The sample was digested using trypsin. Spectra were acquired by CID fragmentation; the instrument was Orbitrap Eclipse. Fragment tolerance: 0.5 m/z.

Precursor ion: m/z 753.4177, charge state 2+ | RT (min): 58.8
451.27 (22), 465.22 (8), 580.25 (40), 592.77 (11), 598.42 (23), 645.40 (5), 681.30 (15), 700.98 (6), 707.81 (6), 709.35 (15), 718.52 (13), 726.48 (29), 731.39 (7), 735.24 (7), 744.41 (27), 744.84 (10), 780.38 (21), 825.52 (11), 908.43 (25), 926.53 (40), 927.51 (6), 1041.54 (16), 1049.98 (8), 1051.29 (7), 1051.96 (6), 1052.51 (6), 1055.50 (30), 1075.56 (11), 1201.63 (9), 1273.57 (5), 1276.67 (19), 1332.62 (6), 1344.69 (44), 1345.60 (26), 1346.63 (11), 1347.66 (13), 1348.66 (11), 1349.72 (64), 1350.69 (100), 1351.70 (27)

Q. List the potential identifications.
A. (tmtpro)-C(cam)DTVQFK(tmtpro) (confidence 99%)

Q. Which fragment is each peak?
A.
m/z 451.27: y1
m/z 598.42: y2
m/z 726.48: y3
m/z 825.52: y4
m/z 926.53: y5
m/z 1041.54: y6
m/z 465.22: b1
m/z 580.25: b2
m/z 681.30: b3
m/z 780.38: b4
m/z 908.43: b5
m/z 1055.50: b6
m/z 709.35: y3-NH3
m/z 744.41: parent-H2O++
m/z 927.51: y5 isotope

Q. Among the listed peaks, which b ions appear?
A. b1, b2, b3, b4, b5 and b6.